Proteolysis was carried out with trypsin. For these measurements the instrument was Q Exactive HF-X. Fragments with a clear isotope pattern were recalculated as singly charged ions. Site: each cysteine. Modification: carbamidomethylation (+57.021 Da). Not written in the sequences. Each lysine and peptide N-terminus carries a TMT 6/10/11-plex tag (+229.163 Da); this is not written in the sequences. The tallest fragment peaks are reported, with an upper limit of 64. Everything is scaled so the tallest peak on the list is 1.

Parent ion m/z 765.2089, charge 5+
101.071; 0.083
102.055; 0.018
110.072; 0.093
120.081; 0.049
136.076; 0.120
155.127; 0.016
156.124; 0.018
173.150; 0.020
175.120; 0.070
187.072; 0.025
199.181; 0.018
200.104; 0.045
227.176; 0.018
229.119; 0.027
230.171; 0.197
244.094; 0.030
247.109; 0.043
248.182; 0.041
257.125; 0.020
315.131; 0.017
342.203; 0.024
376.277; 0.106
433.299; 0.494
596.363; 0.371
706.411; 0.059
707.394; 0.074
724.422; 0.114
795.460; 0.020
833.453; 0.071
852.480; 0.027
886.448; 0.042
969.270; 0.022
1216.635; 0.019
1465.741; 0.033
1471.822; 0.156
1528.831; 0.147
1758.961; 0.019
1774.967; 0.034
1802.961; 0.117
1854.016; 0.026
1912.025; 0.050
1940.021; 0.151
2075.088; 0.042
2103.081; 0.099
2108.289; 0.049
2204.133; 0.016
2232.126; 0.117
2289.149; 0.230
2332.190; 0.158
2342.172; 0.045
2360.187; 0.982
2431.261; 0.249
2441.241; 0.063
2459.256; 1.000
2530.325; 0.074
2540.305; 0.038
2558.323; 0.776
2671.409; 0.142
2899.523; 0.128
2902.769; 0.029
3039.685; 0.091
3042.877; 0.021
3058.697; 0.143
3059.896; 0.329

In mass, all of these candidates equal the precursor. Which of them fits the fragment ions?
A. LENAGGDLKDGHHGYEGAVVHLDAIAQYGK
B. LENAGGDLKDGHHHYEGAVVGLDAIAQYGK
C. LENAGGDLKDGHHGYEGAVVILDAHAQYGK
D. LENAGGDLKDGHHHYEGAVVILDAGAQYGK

Answer: D, LENAGGDLKDGHHHYEGAVVILDAGAQYGK.

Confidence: 99%
Interpreted peaks:
101.071,imm(Q)
102.055,imm(E)
110.072,imm(H)
136.076,imm(Y)
187.072,internal EG
199.181,internal IL-CO
200.104,internal AQ
227.176,internal IL
229.119,internal DL
230.171,tag ion
244.094,internal EN
257.125,internal GAQ
315.131,internal ENA
342.203,internal ILD
376.277,y1
433.299,y2
596.363,y3
706.411,y4-H2O
707.394,y4-NH3
724.422,y4
795.460,y5
833.453,b12++
852.480,y6
886.448,b7
1471.822,b10
1528.831,b11
1774.967,a13
1802.961,b13
1912.025,a14
1940.021,b14
2075.088,a15
2103.081,b15
2204.133,a16
2232.126,b16
2289.149,b17
2332.190,a18
2342.172,b18-H2O
2360.187,b18
2431.261,a19
2441.241,b19-H2O
2459.256,b19
2530.325,a20
2540.305,b20-H2O
2558.323,b20
2671.409,b21
2899.523,b23